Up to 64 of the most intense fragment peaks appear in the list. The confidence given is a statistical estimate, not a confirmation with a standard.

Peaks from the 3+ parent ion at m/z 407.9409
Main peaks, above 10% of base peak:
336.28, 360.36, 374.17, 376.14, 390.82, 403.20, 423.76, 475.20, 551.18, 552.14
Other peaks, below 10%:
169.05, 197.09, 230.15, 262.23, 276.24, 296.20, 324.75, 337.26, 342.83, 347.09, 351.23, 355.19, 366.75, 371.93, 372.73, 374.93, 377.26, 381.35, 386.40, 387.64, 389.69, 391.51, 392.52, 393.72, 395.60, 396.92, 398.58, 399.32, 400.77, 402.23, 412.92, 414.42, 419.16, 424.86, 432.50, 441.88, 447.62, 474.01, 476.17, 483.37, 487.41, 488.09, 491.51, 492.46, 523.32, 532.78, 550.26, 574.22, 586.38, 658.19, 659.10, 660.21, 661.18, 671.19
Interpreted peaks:
y1 +K[+229.1629] 376.14
y2 +V 475.20
y3 +V 574.22
y4²⁺ +P 336.28
b3 +[+229.1629]-IAH 551.18
b4²⁺ +P 324.75
b5²⁺ +V 374.17
b6²⁺ +V 423.76
a3 523.32
y1+i 377.26
y2+i 476.17
b3+i 552.14
Best hit: [+229.1629]-IAHPVVK[+229.1629], 98%
Formula: C52[13C]8H102N12[15N]2O12
Theoretical neutral mass: 1220.8011 Da
Precursor error: -0.2 ppm
Explained intensity: 52%
Species: Mus musculus

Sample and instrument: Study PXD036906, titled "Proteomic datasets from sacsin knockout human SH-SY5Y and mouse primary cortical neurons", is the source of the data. Organism(s): Mus musculus. Digestion enzyme: trypsin. Fragmentation was carried out by CID. Fragment tolerance: 0.5 m/z.